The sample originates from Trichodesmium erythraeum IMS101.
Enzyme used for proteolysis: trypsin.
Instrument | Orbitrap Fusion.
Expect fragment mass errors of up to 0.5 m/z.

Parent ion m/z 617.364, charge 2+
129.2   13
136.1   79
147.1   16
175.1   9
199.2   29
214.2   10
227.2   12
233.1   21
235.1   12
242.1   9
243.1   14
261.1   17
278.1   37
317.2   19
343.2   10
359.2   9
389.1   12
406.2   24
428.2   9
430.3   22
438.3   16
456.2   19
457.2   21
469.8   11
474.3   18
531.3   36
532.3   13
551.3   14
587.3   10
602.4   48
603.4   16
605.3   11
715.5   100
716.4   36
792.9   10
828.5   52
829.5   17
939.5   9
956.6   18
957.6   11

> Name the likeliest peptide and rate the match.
{"YNQILATLGIK": "99%"}

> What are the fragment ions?
- 715.5: y7
- 828.5: y8
- 602.4: y6
- 278.1: b2
- 531.3: y5
- 716.4: y7 iso1
- 406.2: b3
- 430.3: y4
- 317.2: y3
- 956.6: y9
- 829.5: y8 iso1
- 261.1: b2-NH3
- 147.1: y1
- 603.4: y6 iso1
- 243.1: y2-NH3
- 532.3: y5 iso1
- 389.1: b3-NH3
- 957.6: y9 iso1
- 242.1: y2-H2O
- 939.5: y9-NH3

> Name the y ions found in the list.
y1, y3, y4, y5, y6, y7, y8 and y9.

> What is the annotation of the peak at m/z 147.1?
The ion y1 gives the peak at m/z 147.1; it corresponds to the last residue (K), charge 1+.

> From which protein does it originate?
Phycobiliprotein ApcE (Tery_2210, Q112Y5), residues 838 to 848.